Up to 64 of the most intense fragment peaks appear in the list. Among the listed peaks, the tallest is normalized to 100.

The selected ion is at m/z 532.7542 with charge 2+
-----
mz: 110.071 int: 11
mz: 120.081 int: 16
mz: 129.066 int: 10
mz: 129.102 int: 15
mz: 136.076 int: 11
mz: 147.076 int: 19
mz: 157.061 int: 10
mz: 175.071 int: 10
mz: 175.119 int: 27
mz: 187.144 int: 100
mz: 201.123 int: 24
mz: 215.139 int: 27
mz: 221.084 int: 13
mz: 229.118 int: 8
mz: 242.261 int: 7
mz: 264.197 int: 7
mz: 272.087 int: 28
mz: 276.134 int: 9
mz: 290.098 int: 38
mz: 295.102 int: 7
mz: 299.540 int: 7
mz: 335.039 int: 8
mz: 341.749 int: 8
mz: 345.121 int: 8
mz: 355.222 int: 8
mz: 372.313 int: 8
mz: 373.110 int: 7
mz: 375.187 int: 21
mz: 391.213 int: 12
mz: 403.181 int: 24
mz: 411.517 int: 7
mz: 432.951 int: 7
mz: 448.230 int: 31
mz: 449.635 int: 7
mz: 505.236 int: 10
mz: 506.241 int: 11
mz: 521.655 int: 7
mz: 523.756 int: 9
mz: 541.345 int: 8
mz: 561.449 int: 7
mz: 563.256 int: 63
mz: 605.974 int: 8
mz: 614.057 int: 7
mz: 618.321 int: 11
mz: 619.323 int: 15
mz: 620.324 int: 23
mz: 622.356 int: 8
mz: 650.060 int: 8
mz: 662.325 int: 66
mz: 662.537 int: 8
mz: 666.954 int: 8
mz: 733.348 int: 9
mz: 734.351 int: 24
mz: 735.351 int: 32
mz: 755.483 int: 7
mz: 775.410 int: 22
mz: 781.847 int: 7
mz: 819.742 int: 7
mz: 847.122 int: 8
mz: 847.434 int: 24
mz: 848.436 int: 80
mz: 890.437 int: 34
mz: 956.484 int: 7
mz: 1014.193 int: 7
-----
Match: SSDLVDSWR (99%)
Formula: C45H69N13O17
Theoretical neutral mass: 1063.4934 Da
Share of listed intensity explained: 36%
Backbone bonds with an ion: 6 of 8
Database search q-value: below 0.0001
Order taken from the database: S7-W8
Peak labels: y5 at 662.33 | y4 at 563.26 | b3 at 290.10 | y7 at 890.44 | y3 at 448.23 | b3-H2O at 272.09 | y1 at 175.12 | b4 at 403.18 | y6 at 775.41 | a4 at 375.19 | a2 at 147.08 | b2 at 175.07 | b2-H2O at 157.06

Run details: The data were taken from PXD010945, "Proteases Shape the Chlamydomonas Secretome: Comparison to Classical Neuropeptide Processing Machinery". The material is from Chlamydomonas reinhardtii. The sample: material: soluble secretome of mating gametes; extract: SDS-PAGE gel slice, tryptic digest. Proteins were subjected to digestion with trypsin. Tandem mass spectra were obtained on Orbitrap Fusion.